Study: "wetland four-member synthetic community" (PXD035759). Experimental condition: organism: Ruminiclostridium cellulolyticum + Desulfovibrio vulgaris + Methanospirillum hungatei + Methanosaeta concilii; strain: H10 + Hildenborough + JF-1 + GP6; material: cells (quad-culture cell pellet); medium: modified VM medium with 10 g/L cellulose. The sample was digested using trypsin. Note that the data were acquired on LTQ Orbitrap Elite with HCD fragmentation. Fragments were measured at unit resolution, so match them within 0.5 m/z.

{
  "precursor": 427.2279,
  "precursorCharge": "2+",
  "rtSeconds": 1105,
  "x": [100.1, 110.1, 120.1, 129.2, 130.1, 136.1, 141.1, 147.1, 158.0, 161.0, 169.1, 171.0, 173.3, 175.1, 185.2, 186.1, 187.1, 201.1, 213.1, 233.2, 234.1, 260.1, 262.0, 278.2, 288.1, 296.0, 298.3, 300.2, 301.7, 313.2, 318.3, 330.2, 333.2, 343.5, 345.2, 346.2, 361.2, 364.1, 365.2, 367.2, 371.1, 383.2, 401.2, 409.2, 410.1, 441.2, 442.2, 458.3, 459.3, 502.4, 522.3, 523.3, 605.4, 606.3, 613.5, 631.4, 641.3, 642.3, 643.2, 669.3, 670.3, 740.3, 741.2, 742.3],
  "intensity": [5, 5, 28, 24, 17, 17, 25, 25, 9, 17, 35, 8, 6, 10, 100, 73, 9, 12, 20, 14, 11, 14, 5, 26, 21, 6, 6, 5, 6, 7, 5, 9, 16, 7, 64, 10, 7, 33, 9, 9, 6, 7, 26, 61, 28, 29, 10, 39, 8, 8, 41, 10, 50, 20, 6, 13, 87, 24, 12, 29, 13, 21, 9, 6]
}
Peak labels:
m/z 129.2: y_1-H2O
m/z 136.1: imm. Y
m/z 147.1: y_1
m/z 185.2: a_2
m/z 213.1: b_2
m/z 260.1: y_2-H2O
m/z 278.2: y_2
m/z 441.2: y_3
m/z 442.2: y_3 isotope
m/z 641.3: y_5
m/z 642.3: y_5 isotope
m/z 740.3: y_6
m/z 741.2: y_6 isotope
Interpretation: LVAEYMK (0.95)
Modified residues: none | Elemental formula: C39H64N8O11S | Precursor error: -0.3 ppm | Bond coverage: 5 of 6 | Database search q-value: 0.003 | Protein: Extracellular solute-binding protein family 1 (Ccel_0145, B8I4H9) | Location: 507-513 | Taxon: Ruminiclostridium cellulolyticum | Order not fixed by the main ion series: A3-E4